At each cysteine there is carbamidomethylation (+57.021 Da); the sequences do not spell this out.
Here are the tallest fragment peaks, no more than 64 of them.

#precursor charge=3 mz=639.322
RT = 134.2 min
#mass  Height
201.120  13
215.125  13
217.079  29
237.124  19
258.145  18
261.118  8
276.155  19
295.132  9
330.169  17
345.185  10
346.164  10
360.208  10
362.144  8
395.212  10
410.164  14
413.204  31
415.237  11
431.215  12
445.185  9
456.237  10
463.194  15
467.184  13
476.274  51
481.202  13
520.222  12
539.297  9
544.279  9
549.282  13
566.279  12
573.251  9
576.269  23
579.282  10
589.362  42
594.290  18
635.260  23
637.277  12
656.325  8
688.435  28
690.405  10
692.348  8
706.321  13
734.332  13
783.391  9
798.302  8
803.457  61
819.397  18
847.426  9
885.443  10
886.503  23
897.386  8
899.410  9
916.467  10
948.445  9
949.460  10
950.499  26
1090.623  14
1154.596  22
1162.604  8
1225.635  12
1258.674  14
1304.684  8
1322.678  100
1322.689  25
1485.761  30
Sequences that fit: {"TDITYPAGFM(ox)DVISIEK": 0.99}
Intensity explained: 58%
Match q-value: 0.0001
Fragment assignments: b2 217.079, y2-H2O 258.145, y2 276.155, b3 330.169, int M(ox)DV 362.144, b4-H2O 413.204, b4 431.215, y4 476.274, y9^2 549.282, b5-H2O 576.269, y5 589.362, b5 594.290, int PAGFM(ox)D 635.260, y6 688.435, y7 803.457, b8 819.397, b9-H2O 948.445, y8 950.499, y10 1154.596, y11 1225.635, y12-CH4SO 1258.674, y12-H2O 1304.684, y12 1322.678, y13 1485.761

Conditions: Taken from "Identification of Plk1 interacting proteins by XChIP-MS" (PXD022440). Organism(s): Xenopus laevis. The sample: material: chromatin immunoprecipitate from sperm nuclei replicated in egg extract; extract: formaldehyde cross-linked chromatin immunoprecipitation, in-gel tryptic digest. Protease used: trypsin. Acquisition was done on TripleTOF 4600.